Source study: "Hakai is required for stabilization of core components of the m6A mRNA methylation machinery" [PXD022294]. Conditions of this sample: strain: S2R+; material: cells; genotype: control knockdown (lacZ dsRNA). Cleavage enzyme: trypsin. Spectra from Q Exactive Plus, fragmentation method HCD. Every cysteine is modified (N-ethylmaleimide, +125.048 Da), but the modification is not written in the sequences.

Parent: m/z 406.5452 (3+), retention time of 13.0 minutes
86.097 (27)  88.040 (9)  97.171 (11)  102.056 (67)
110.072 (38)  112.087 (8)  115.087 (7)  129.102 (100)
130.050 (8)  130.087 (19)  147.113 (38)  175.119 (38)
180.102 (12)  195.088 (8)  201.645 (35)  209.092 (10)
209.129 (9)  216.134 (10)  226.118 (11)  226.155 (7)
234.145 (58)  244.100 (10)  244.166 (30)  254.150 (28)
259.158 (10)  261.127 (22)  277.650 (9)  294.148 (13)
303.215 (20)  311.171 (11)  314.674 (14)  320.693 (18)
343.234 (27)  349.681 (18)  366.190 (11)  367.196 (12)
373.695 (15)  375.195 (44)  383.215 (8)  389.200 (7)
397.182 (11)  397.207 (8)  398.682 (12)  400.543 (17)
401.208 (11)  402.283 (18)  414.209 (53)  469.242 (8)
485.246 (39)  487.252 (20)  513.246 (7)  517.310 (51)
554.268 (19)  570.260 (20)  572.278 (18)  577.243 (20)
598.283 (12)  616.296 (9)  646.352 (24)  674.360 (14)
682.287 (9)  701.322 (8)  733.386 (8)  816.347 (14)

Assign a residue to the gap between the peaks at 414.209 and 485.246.
The two peaks differ by 71.037; this matches alanine (A), residue mass 71.037.

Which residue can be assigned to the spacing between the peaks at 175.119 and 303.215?
Observed difference: 128.096. Matching residue: lysine (K). Residue mass: 128.095.

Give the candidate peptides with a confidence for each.
RAADASEDVKR
Assignment confidence: secure

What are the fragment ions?
Imm-D: 88.04
Imm-E: 102.06
Imm-R-NH3: 112.09
y1: 175.12
y3^2: 201.65
y4^2: 259.16
y2: 303.22
y5-H2O^2: 314.67
y6^2: 367.20
b4-NH3: 397.18
parent-H2O^3: 400.54
y3: 402.28
b4: 414.21
b5: 485.25
y4: 517.31
b6-H2O: 554.27
b6: 572.28
y5: 646.35
b7: 701.32
y6: 733.39
b8: 816.35